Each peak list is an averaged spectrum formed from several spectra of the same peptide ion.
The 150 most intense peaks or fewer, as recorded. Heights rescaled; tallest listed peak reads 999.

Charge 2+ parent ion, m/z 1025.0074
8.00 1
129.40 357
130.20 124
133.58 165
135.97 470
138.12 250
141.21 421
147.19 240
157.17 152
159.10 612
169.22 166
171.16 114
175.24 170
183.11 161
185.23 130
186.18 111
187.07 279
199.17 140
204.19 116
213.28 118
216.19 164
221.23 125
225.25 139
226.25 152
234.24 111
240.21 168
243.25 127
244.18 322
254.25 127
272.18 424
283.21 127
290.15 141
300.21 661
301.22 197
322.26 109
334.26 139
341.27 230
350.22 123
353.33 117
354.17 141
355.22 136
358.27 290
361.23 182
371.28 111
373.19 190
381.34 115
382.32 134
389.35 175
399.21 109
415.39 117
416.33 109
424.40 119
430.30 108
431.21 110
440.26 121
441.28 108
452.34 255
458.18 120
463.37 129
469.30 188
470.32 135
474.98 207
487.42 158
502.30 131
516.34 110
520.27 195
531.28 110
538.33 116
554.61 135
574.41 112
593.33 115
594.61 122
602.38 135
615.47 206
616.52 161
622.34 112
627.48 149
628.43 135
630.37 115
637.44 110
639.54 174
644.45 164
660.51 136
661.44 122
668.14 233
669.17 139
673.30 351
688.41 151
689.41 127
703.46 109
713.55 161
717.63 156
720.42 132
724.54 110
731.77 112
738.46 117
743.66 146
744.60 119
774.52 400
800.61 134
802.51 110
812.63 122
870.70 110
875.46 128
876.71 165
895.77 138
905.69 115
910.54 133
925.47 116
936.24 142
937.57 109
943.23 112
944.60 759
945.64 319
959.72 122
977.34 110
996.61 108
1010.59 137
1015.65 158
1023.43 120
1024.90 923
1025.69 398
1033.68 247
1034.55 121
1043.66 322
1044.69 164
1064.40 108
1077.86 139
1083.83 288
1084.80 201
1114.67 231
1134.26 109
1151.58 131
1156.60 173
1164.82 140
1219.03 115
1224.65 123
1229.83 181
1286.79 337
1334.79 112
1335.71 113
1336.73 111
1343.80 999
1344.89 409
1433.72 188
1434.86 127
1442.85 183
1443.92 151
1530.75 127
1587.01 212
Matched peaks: 135.97 = immonium Y; 147.19 = y1; 159.10 = immonium W; 226.25 = y2-H2O; 244.18 = y2; 272.18 = a2; 300.21 = b2; 341.27 = y3-NH3; 358.27 = y3; 463.37 = b3; 487.42 = y4; 502.30 = b4-H2O; 520.27 = b4; 673.30 = y5; 688.41 = b6-H2O; 774.52 = y6; 802.51 = b8-H2O; 944.60 = y8; 945.64 = y8 M+1; 1043.66 = y9; 1044.69 = y9 M+1; 1114.67 = y10; 1229.83 = y11; 1286.79 = y12; 1343.80 = y13; 1344.89 = y13 M+1; 1442.85 = y14; 1443.92 = y14 M+1; 1587.01 = y16
Putative peptide: LWYGSVGGDAVGLTWENPK
Confidence: very strong
Theoretical neutral mass: 2048.0003 Da
Share of listed intensity explained: 34%
Bonds covered: 16 of 18
Residues whose order the peaks leave open: L1-W2, G12-L13

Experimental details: organism=Zea mays. MS/MS fragmentation: HCD. The fragment scans are low resolution (about ±0.5 m/z).